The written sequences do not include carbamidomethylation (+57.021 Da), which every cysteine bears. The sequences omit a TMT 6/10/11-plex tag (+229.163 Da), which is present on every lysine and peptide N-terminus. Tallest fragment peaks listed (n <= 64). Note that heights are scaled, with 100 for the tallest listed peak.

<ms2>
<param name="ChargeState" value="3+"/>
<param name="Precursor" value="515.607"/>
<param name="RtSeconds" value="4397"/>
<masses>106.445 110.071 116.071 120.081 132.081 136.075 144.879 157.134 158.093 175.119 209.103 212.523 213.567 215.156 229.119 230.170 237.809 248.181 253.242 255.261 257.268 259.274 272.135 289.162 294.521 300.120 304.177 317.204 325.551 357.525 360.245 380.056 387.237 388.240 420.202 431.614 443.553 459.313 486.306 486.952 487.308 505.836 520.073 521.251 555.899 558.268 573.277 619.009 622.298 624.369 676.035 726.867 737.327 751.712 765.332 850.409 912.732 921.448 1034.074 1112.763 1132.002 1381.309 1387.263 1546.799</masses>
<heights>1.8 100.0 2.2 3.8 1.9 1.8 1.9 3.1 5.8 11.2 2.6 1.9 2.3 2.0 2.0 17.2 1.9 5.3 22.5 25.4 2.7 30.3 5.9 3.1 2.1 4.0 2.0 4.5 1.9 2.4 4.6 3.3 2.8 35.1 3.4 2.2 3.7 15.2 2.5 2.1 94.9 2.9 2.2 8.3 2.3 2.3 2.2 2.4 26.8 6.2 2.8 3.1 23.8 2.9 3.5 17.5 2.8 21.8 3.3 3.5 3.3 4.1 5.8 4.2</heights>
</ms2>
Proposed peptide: SAVHALDTTMGGR
How sure: very strong, 99%
Modified residues: only the fixed ones; Matched intensity: 68%; Species: Mytilus galloprovincialis
What each peak is: 175.12 y1+, 289.16 y3+, 420.20 y4+, 521.25 y5+, 622.30 y6+, 737.33 y7+, 850.41 y8+, 921.45 y9+, 317.20 b1+, 388.24 b2+, 487.31 b3+, 624.37 b4+, 158.09 y1-NH3+, 272.14 y3-NH3+, 360.25 a2+, 459.31 a3+, 209.10 HA internal, 229.12 LD internal, 110.07 immonium H, 230.17 tag ion

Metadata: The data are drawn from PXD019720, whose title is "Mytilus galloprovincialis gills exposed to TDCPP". Sample species: Mytilus galloprovincialis. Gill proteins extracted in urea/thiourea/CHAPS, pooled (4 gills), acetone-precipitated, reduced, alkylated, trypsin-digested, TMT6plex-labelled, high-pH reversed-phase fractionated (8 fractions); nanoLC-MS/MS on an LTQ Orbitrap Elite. Recorded for this sample: run type: fraction series; material: gills; mixed conditions: control, solvent control (acetone) and TDCPP 10 µg/L at 7 and 28 days; extract: high pH reversed-phase peptide fraction; fraction: fraction 8. Protease for the digest: trypsin. Instrument: LTQ Orbitrap Elite.